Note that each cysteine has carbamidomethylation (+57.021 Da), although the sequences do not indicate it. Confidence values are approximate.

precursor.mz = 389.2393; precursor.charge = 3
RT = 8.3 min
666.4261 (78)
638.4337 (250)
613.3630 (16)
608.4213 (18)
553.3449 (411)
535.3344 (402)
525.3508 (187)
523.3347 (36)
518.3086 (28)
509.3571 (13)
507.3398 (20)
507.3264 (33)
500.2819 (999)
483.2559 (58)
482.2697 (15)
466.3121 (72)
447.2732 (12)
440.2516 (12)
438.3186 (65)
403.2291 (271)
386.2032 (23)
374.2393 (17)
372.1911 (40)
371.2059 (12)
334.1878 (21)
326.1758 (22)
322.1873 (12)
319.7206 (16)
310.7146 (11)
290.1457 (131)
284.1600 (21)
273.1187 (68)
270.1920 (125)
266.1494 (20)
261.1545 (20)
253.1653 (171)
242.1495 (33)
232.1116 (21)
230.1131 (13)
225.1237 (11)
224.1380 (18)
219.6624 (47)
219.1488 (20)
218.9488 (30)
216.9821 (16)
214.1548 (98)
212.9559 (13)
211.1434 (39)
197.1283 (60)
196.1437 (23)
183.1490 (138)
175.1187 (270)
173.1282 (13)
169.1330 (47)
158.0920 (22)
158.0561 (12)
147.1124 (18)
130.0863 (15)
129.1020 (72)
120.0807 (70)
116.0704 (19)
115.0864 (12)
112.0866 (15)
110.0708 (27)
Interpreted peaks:
| m/z | ion |
|---|---|
| 175.12 | y1 |
| 290.15 | y2 |
| 403.23 | y3 |
| 500.28 | y4 |
| 613.36 | y5 |
| 270.19 | b2 |
| 466.31 | b4 |
| 553.34 | b5 |
| 666.43 | b6 |
| 158.09 | y1-NH3 |
| 273.12 | y2-NH3 |
| 386.20 | y3-NH3 |
| 482.27 | y4-H2O |
| 483.26 | y4-NH3 |
| 440.25 | y8-NH3++ |
| 253.17 | b2-NH3 |
| 535.33 | b5-H2O |
| 438.32 | a4 |
| 525.35 | a5 |
| 638.43 | a6 |
| 169.13 | int PV-CO |
| 183.15 | int LP-CO |
| 197.13 | int PV |
| 211.14 | int LP |
| 266.15 | int PVS-H2O |
| 284.16 | int PVS |
| 112.09 | imm(R-NH3) |
Proposed sequence: IRPVSLPIDR
Confidence in the match: 0.99
Modifications: none; Calculated mass: 1164.6979 Da; Explained intensity: 81%; Bond coverage: 7 of 9; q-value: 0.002; Residues the ladder does not order: I1-R2, P3-V4

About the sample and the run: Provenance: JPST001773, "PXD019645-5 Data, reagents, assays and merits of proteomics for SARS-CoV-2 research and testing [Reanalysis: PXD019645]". Digestion enzyme: trypsin. MS used: Orbitrap Fusion Lumos.